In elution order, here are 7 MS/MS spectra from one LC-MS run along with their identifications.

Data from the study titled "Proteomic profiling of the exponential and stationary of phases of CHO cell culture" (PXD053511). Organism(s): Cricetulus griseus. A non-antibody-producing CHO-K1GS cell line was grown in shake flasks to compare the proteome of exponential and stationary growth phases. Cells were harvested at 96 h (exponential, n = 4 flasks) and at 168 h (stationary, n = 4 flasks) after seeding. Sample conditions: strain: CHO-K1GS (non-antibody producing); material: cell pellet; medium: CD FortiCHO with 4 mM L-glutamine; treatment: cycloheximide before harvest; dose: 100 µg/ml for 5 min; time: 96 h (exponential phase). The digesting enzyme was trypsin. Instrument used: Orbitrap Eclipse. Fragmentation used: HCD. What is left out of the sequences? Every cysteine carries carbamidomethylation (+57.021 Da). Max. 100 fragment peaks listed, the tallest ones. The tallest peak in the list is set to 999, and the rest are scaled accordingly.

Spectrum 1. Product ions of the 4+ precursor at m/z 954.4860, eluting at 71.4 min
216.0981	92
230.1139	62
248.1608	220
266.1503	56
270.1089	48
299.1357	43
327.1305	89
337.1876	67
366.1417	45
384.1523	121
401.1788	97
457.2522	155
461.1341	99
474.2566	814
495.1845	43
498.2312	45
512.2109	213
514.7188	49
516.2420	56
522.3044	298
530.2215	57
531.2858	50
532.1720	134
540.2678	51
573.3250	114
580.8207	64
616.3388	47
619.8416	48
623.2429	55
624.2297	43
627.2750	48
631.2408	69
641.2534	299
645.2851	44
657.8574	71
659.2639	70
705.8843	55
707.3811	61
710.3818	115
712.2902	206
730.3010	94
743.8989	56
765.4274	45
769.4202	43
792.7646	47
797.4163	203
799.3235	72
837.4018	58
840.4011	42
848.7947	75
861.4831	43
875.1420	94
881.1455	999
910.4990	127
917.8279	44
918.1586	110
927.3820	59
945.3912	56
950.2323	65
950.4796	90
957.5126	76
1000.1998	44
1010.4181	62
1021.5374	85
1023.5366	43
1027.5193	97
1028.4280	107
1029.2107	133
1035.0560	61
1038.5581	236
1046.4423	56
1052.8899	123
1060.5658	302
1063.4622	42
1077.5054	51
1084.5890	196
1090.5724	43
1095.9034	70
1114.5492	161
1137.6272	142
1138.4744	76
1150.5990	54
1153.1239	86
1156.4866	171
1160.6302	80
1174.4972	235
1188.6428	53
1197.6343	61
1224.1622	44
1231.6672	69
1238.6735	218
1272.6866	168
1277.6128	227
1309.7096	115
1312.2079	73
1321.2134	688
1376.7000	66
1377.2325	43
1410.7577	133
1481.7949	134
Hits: {"EGTGGQEASQTQPPAAGKPLEAEVATATVQLSHVPETK": 0.99}
Elemental formula: C162H264N46O60; Order not shown by the fragments: E1-Q6, G17-K18, P19-V24, P35-E36, T37-K38
Annotated peaks: {"internal SQ": 216.0981, "internal QT": 230.1139, "y2": 248.1608, "internal PPA": 266.1503, "b3-H2O": 270.1089, "b4-H2O": 327.1305, "internal PPAA": 337.1876, "b5-H2O": 384.1523, "y4": 474.2566, "b6-H2O": 512.2109, "internal PPAAGK": 522.3044, "b6": 530.2215, "internal PLEAE": 540.2678, "y5": 573.3250, "y11²⁺": 619.8416, "b7-H2O": 641.2534, "b7": 659.2639, "y13²⁺": 705.8843, "y20³⁺": 707.3811, "y6": 710.3818, "b8-H2O": 712.2902, "b8": 730.3010, "y23³⁺": 792.7646, "y7": 797.4163, "b9-H2O": 799.3235, "y25³⁺": 848.7947, "y26³⁺": 881.1455, "y8": 910.4990, "b10-H2O": 927.3820, "b10": 945.3912, "precursor-NH3⁴⁺": 950.2323, "precursor-NH3⁴⁺ 13C": 950.4796, "y28³⁺": 957.5126, "y29³⁺": 1000.1998, "y9-NH3": 1021.5374, "b11-H2O": 1028.4280, "y30³⁺": 1029.2107, "y9": 1038.5581, "b11": 1046.4423, "y31³⁺": 1052.8899, "y20²⁺": 1060.5658, "y32³⁺": 1095.9034, "b34³⁺": 1114.5492, "y10": 1137.6272, "y22²⁺": 1153.1239, "b12-H2O": 1156.4866, "b12": 1174.4972, "y23²⁺": 1188.6428, "y24²⁺": 1224.1622, "y11": 1238.6735, "y25²⁺": 1272.6866, "y12": 1309.7096, "y26-H2O²⁺": 1312.2079, "y26²⁺": 1321.2134, "y13": 1410.7577, "y14": 1481.7949}

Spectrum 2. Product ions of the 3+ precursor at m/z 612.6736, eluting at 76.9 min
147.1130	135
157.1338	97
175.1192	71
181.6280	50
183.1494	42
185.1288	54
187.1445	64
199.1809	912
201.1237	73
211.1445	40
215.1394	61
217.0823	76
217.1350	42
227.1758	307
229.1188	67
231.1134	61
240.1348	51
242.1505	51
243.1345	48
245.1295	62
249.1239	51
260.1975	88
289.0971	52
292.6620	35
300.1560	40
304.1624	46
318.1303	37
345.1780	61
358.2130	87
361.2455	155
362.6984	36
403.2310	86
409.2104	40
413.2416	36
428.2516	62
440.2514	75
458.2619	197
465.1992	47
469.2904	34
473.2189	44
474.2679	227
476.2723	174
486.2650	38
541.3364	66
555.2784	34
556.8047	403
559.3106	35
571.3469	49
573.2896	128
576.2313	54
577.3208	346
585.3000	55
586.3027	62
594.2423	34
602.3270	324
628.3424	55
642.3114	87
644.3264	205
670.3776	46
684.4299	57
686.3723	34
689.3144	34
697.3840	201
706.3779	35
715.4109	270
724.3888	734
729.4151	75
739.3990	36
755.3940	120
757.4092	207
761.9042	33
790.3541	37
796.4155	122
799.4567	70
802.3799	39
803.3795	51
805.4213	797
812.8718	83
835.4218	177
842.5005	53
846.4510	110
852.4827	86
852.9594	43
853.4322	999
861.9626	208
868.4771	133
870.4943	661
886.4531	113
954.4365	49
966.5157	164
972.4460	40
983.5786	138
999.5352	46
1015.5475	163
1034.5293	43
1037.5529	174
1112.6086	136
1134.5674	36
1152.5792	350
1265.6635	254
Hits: {"LLSEKLDAIEFTDTIK": 0.99}
Elemental formula: C83H138N18O28; Order not shown by the fragments: none
Annotated peaks: {"y1": 147.1130, "internal TI-CO": 187.1445, "a2": 199.1809, "internal LS": 201.1237, "internal TI": 215.1394, "internal SE": 217.0823, "b2": 227.1758, "internal LD": 229.1188, "internal FT-H2O": 231.1134, "internal IE": 243.1345, "internal FT": 249.1239, "y2": 260.1975, "internal LDA": 300.1560, "internal TDT": 318.1303, "internal SEK": 345.1780, "y3": 361.2455, "y6²⁺": 362.6984, "internal LDAI": 413.2416, "internal KLDA": 428.2516, "y4-H2O": 458.2619, "internal FTDT": 465.1992, "y4": 476.2723, "y5-H2O": 559.3106, "b5": 571.3469, "y5": 577.3208, "b6": 684.4299, "y12²⁺": 697.3840, "y6-H2O": 706.3779, "y6": 724.3888, "y13²⁺": 761.9042, "y14-H2O²⁺": 796.4155, "b7": 799.4567, "y14²⁺": 805.4213, "y7-H2O": 835.4218, "a8": 842.5005, "b8-H2O": 852.4827, "y15-H2O²⁺": 852.9594, "y7": 853.4322, "y15²⁺": 861.9626, "b8": 870.4943, "y8": 966.5157, "b9": 983.5786, "y9": 1037.5529, "y10-H2O": 1134.5674, "y10": 1152.5792, "y11": 1265.6635}
Another precursor seems to contribute: ALCQITDSTMLQAVER, 3+, precursor 612.64. Ions: y1 175.1192, b2 185.1288, y2 304.1624, y3 403.2310, b4 473.2189, y4 474.2679, b5 586.3027, y5 602.3270, y6 715.4109, b7 802.3799, y7 846.4510, y9 1034.5293

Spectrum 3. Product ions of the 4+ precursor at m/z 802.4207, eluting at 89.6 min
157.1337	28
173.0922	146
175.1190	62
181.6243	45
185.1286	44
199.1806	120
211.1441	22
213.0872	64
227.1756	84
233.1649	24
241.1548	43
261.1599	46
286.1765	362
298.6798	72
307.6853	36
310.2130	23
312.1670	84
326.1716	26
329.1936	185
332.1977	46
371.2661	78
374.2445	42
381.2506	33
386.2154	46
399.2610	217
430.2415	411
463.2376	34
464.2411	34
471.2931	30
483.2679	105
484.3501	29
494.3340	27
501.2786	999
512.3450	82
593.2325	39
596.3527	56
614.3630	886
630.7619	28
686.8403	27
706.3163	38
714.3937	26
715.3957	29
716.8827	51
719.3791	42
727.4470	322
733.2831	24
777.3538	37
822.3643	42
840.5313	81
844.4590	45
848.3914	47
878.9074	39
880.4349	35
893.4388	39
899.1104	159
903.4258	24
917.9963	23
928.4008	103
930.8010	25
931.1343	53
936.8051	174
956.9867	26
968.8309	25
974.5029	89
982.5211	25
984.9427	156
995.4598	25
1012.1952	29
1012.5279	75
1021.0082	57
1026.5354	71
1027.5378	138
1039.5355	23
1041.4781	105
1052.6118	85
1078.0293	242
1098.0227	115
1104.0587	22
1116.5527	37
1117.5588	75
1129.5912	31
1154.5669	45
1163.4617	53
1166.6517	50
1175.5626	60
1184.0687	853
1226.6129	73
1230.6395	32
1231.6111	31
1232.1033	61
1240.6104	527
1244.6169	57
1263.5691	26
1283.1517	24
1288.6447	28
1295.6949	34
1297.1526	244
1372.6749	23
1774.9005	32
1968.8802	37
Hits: {"TALILGGDKMEDQFAALHENPDIIIATPGR": 0.99}
Elemental formula: C141H228N38O45S; Order not shown by the fragments: T1-A2, G6-M10, A15-L17, P21-D22, P28-G29
Annotated peaks: {"b2": 173.0922, "y1": 175.1190, "internal LI-CO": 199.1806, "internal PD": 213.0872, "internal LI": 227.1756, "b3": 286.1765, "y6-H2O²⁺": 298.6798, "y6²⁺": 307.6853, "y3-NH3": 312.1670, "internal PDI": 326.1716, "y3": 329.1936, "a4": 371.2661, "b4-H2O": 381.2506, "b4": 399.2610, "y4": 430.2415, "y5-H2O": 483.2679, "a5": 484.3501, "b5-H2O": 494.3340, "y5": 501.2786, "b5": 512.3450, "y6-H2O": 596.3527, "y6": 614.3630, "b13²⁺": 686.8403, "y13²⁺": 716.8827, "y7": 727.4470, "y8": 840.5313, "y16²⁺": 844.4590, "y25³⁺": 899.1104, "y17²⁺": 917.9963, "y26³⁺": 936.8051, "y27³⁺": 974.5029, "y28³⁺": 1012.1952, "y28³⁺ 13C": 1012.5279, "b19²⁺": 1021.0082, "y19²⁺": 1039.5355, "y10": 1052.6118, "b20²⁺": 1078.0293, "y20²⁺": 1104.0587, "b21-H2O²⁺": 1117.5588, "b11": 1129.5912, "y11": 1166.6517, "b22-NH3²⁺": 1175.5626, "b22²⁺": 1184.0687, "b12-H2O": 1226.6129, "b23-H2O²⁺": 1231.6111, "b23-NH3²⁺": 1232.1033, "b23²⁺": 1240.6104, "b12": 1244.6169, "b24-NH3²⁺": 1288.6447, "y12": 1295.6949, "b24²⁺": 1297.1526, "b13": 1372.6749, "b17": 1774.9005}
Another precursor seems to contribute: AIFMIPTNPPPTFR, 2+, precursor 801.43. Ions: b2 185.1286, b3 332.1977, b4 463.2376, y6 714.3937, y9 1026.5354

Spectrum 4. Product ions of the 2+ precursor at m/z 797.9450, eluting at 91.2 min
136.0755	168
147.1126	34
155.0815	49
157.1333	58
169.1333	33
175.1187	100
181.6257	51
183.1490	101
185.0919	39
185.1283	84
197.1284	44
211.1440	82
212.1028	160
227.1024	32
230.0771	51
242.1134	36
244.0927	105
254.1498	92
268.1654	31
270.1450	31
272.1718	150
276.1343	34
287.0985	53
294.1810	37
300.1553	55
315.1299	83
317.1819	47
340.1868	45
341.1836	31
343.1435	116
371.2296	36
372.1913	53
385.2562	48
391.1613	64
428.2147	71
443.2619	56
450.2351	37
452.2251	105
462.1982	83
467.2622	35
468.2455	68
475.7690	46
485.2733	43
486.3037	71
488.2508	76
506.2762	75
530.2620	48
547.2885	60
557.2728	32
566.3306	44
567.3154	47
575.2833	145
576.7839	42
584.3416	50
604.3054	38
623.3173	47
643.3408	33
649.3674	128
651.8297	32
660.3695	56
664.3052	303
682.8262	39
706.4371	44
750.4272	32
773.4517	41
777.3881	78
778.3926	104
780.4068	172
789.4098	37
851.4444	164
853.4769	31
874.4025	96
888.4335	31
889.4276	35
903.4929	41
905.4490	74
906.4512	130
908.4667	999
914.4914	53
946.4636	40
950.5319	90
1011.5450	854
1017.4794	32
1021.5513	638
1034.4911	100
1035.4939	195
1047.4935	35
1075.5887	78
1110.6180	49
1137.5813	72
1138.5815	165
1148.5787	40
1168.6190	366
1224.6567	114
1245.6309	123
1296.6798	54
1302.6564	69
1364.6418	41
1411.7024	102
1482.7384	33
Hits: {"GTLVNVPPPFLGMPR": 0.90}
Elemental formula: C74H119N19O18S; Order not shown by the fragments: G1-V4, P8-M13
Annotated peaks: {"y1": 175.1187, "b3-H2O": 254.1498, "y2": 272.1718, "b4": 371.2296, "b5-H2O": 467.2622, "b5-NH3": 468.2455, "b5": 485.2733, "y9²⁺": 506.2762, "b6-H2O": 566.3306, "b6-NH3": 567.3154, "b6": 584.3416, "y8": 914.4914, "y9": 1011.5450, "y10": 1110.6180, "y11": 1224.6567}
Another precursor seems to contribute: IADQFLGAMYTLPR, 2+, precursor 798.42. Ions: b2 185.1283, b3 300.1553, y3 385.2562, b4 428.2147, y4 486.3037, b5 575.2833, y5 649.3674, y6 780.4068, y7 851.4444, y8 908.4667, y9 1021.5513, y10 1168.6190, y11 1296.6798, y12 1411.7024, y13 1482.7384

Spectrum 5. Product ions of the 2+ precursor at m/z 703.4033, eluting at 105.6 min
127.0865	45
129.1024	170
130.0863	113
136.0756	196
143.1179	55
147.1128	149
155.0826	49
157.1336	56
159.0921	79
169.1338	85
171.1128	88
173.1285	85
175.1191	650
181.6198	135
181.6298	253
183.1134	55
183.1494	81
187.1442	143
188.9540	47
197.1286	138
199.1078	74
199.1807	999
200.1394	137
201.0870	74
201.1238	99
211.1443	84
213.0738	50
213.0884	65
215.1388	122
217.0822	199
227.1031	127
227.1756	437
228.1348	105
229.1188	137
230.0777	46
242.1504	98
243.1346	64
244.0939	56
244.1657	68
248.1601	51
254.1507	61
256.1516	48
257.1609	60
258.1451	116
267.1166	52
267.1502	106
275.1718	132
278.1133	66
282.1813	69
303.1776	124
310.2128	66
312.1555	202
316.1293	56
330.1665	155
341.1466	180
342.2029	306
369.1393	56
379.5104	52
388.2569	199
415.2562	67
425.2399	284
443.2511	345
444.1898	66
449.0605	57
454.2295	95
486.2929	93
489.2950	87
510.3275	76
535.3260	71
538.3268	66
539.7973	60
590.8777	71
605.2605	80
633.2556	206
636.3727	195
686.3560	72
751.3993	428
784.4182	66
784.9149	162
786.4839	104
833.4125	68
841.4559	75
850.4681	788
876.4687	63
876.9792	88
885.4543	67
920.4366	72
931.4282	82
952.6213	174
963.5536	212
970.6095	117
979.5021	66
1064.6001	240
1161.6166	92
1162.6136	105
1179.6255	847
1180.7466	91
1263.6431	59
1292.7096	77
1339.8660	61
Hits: {"LLDTIVDTFLQK": 0.99}
Elemental formula: C65H108N14O20; Order not shown by the fragments: none
Annotated peaks: {"y1-H2O": 129.1024, "y1-NH3": 130.0863, "y1": 147.1128, "internal TI-CO": 187.1442, "internal TI-H2O": 197.1286, "a2": 199.1807, "internal LD-CO": 201.1238, "internal TI": 215.1388, "internal DT": 217.0822, "b2": 227.1756, "internal LD": 229.1188, "internal LQ": 242.1504, "y2-H2O": 257.1609, "y2-NH3": 258.1451, "y2": 275.1718, "internal LDT-H2O": 312.1555, "internal LDT": 330.1665, "b3": 342.2029, "y3": 388.2569, "a4": 415.2562, "b4-H2O": 425.2399, "b4": 443.2511, "y4": 535.3260, "b5-H2O": 538.3268, "y5": 636.3727, "y6": 751.3993, "y7": 850.4681, "y8": 963.5536, "y9": 1064.6001, "y10-H2O": 1161.6166, "y10-H2O 13C": 1162.6136, "y10": 1179.6255, "y11": 1292.7096}

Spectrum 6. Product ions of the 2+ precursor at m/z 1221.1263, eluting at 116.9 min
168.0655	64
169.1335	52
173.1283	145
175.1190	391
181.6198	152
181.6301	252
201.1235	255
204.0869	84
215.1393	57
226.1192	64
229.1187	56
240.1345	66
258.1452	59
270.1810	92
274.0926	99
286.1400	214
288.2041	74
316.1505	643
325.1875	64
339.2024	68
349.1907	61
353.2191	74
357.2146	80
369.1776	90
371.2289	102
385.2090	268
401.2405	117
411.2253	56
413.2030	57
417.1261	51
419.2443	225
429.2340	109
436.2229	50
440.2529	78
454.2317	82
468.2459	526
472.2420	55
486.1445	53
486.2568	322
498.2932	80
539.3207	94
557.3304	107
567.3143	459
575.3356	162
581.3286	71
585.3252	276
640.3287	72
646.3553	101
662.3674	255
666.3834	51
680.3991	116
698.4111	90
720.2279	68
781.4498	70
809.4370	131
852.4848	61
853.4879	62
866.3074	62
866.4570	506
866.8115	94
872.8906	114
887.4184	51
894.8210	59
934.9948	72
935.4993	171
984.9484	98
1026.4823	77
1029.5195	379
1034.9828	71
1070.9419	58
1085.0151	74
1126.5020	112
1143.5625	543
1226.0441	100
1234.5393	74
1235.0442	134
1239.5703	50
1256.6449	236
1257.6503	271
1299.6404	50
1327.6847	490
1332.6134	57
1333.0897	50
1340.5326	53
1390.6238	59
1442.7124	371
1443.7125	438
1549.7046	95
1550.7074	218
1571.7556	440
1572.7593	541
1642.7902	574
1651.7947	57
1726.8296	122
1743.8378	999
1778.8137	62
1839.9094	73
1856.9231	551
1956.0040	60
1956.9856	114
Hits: {"TVDIGVITAEDALNYGFSGVMLR": 0.99}
Elemental formula: C108H173N27O35S; Order not shown by the fragments: T1-V2, G19-V20
Annotated peaks: {"a2": 173.1283, "y1": 175.1190, "b2": 201.1235, "internal IT": 215.1393, "internal DI": 229.1187, "internal IGV": 270.1810, "internal DIG": 286.1400, "y2": 288.2041, "b3": 316.1505, "internal GVIT": 371.2289, "internal VDIG": 385.2090, "a4": 401.2405, "b4-H2O": 411.2253, "y3": 419.2443, "b4": 429.2340, "b5-H2O": 468.2459, "b5": 486.2568, "a6": 557.3304, "b6-H2O": 567.3143, "y5": 575.3356, "b6": 585.3252, "y6": 662.3674, "b7-H2O": 680.3991, "b7": 698.4111, "b8-H2O": 781.4498, "y7": 809.4370, "b9-H2O": 852.4848, "b9-H2O 13C": 853.4879, "y8": 866.4570, "y9": 1029.5195, "y10": 1143.5625, "y11": 1256.6449, "y11 13C": 1257.6503, "y12": 1327.6847, "y13": 1442.7124, "y13 13C": 1443.7125, "y14": 1571.7556, "y14 13C": 1572.7593, "y15": 1642.7902, "y16": 1743.8378, "y17-NH3": 1839.9094, "y17": 1856.9231, "y18": 1956.0040}

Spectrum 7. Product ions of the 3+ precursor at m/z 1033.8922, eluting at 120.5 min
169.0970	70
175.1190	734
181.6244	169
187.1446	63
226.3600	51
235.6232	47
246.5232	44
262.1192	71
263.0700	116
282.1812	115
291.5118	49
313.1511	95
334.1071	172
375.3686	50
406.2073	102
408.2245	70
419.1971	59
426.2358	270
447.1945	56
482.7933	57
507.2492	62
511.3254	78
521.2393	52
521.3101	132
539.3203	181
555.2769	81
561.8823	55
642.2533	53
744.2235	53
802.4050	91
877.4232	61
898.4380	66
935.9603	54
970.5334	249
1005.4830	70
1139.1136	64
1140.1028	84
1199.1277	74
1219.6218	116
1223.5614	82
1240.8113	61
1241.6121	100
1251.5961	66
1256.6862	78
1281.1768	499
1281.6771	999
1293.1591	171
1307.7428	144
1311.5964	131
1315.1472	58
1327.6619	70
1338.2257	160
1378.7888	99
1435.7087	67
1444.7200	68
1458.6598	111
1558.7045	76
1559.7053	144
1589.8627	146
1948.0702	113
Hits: {"GSPALLPSTPTMPLFPHVLDLLAPLDGSSR": 0.90}
Elemental formula: C141H227N35O41S; Order not shown by the fragments: G1-A4, P7-F15, P16-V18, L19-L22, A23-D26, G27-S29
Annotated peaks: {"y1": 175.1190, "internal PAL": 282.1812, "b4": 313.1511, "y4": 406.2073, "b5-H2O": 408.2245, "b5": 426.2358, "a6": 511.3254, "b6-H2O": 521.3101, "b6": 539.3203, "y8": 802.4050, "y12": 1256.6862, "y24²⁺": 1281.1768, "y24²⁺ 13C": 1281.6771, "y15": 1589.8627}